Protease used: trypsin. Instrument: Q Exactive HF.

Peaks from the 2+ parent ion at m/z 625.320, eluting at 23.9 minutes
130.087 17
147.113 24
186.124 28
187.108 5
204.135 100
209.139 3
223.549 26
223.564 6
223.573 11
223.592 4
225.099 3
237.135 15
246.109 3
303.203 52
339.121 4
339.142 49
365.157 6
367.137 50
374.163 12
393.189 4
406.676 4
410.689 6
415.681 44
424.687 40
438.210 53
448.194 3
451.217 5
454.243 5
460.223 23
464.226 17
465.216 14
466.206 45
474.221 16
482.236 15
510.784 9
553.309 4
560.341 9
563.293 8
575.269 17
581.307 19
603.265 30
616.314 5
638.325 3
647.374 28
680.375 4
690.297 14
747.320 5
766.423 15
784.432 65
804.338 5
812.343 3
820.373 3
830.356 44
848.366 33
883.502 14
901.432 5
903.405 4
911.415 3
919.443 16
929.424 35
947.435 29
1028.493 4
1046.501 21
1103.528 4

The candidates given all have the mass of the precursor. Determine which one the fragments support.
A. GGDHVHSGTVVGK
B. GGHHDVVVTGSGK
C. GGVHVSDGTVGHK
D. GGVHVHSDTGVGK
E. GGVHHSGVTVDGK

Candidate A. Matched b and y ions stand at 20 for A, 6 for B, 2 for C, 7 for D and 5 for E.

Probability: 0.99
Ion assignments:
147.113: y1
204.135: y2
303.203: y3
560.341: y6
647.374: y7
784.432: y8
883.502: y9
510.784: y10(2+)
367.137: b4
466.206: b5
603.265: b6
690.297: b7
747.320: b8
374.163: b8(2+)
848.366: b9
424.687: b9(2+)
947.435: b10
474.221: b10(2+)
1046.501: b11
1103.528: b12
130.087: y1-NH3
186.124: y2-H2O
187.108: y2-NH3
766.423: y8-H2O
448.194: b5-H2O
365.157: b8-H2O(2+)
830.356: b9-H2O
415.681: b9-H2O(2+)
929.424: b10-H2O
465.216: b10-H2O(2+)
1028.493: b11-H2O
339.142: a4
438.210: a5
575.269: a6
820.373: a9
919.443: a10
616.314: prec-H2O(2+)
209.139: internal HV-CO
225.099: internal HS
237.135: internal HV
246.109: internal SGT